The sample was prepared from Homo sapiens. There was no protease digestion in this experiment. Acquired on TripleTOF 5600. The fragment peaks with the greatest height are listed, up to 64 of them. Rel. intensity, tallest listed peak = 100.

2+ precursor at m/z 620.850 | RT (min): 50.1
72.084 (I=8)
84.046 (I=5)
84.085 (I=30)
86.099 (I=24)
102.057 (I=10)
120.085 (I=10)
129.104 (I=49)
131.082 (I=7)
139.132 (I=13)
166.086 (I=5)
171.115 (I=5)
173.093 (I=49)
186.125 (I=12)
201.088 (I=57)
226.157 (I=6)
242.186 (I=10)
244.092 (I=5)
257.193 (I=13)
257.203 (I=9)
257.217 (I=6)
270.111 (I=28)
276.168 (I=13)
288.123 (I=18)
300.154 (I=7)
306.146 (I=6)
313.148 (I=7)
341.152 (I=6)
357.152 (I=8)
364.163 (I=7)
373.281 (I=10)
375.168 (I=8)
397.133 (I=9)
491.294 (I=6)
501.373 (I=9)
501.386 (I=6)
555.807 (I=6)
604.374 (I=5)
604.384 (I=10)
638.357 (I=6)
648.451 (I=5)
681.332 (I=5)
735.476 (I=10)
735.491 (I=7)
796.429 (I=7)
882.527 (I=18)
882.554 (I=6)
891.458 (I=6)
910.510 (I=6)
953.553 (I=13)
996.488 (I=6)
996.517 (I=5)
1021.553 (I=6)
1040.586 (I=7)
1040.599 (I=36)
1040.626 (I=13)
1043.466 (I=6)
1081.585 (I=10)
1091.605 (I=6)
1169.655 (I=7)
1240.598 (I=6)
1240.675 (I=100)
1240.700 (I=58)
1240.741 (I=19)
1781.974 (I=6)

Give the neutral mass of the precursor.
The m/z less the proton mass (1.00728), all multiplied by 2, is 1239.685 Da.

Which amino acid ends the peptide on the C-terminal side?
It is leucine or isoleucine (L/I).

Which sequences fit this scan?
AESAFSFKKLL - very strong

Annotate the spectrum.
373.28 -> y3 | 501.37 -> y4 | 648.45 -> y5 | 735.48 -> y6 | 882.55 -> y7 | 1040.63 -> y9 | 1169.66 -> y10 | 201.09 -> b2 | 288.12 -> b3 | 996.52 -> b9 | 270.11 -> b3-H2O | 341.15 -> b4-H2O | 1091.61 -> b10-H2O | 173.09 -> a2 | 1240.70 -> p | 306.15 -> internal-SAF | 84.05 -> imm(E-H2O) | 86.10 -> imm(L/I)